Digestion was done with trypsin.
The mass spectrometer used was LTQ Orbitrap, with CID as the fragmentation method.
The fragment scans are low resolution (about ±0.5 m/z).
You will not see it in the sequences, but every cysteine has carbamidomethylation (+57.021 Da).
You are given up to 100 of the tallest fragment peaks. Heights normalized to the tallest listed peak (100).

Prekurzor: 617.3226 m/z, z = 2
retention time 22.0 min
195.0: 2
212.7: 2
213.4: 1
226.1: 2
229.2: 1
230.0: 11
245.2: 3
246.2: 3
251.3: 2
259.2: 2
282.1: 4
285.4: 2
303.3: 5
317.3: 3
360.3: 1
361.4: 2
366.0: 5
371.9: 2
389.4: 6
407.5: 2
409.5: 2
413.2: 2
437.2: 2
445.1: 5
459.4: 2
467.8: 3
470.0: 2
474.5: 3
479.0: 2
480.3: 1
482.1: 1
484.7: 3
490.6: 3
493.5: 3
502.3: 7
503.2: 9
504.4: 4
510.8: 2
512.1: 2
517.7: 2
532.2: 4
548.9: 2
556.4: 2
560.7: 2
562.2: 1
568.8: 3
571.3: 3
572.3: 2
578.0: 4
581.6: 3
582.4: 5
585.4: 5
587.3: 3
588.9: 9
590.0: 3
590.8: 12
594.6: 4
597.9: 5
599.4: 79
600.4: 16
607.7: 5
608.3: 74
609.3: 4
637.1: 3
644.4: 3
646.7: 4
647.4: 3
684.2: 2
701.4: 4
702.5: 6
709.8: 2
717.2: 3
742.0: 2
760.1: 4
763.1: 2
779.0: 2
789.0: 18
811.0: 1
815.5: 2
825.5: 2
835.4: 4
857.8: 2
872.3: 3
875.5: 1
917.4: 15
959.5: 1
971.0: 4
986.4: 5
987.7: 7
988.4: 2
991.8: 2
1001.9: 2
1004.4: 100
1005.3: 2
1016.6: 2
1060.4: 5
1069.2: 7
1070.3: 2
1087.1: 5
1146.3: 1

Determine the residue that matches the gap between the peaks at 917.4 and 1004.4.
The spacing comes out at 87.0. That corresponds to serine (S), residue mass 87.0.

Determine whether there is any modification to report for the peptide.
Modifications to report: none.

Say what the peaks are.
b2 230.0, y2 246.2, b4 445.1, y9++ 503.2, b5 532.2, y5 587.3, parent-H2O++ 608.3, b7 760.1, y7 789.0, y8 917.4, y9-H2O 986.4, b9 988.4, y9 1004.4, y9 isotope 1005.3

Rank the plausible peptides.
TQSQSDLDLVK
Est. probability: 99%

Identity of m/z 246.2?
That peak, m/z 246.2, is y2: the last 2 residues (VK), charge 1+.

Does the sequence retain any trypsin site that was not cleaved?
No missed sites.

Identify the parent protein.
Ribonuclease R (rnr, A0A2T5IN73), residues 726 to 736.